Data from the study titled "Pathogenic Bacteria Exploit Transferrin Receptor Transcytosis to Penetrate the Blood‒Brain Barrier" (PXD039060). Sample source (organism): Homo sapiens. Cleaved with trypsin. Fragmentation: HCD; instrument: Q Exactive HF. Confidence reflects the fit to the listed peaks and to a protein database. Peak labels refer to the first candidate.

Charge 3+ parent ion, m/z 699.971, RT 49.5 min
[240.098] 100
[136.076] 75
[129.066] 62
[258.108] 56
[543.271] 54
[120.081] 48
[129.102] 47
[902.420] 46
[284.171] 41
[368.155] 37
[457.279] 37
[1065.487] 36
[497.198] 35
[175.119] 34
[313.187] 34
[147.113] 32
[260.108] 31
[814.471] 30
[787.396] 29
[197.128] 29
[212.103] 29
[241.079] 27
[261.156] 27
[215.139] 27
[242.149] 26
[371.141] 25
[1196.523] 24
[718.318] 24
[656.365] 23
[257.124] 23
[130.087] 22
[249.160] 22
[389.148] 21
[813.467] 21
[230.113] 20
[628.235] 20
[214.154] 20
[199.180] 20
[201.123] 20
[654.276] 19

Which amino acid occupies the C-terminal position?
Residue: lysine (K).

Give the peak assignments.
ion	m/z
y1	147.113
y2	284.171
y4	543.271
y6	787.396
y7	902.420
y8	1065.487
y9	1196.523
b2	258.108
y1-18	129.102
y1-17	130.087
y10-17^2	654.276
y11-17^2	718.318
b2-18	240.098
b2-17	241.079
b3-18	368.155
b4-18	497.198
b5-18	628.235
a2	230.113
QQ internal	257.124
MQ internal	260.108
QEM-18 internal	371.141
QEM internal	389.148
Y immonium	136.076

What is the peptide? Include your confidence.
EQQEMQQMYDMIMQHK [secure]

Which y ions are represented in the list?
y1, y2, y4, y6, y7, y8 and y9.

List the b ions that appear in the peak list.
b2.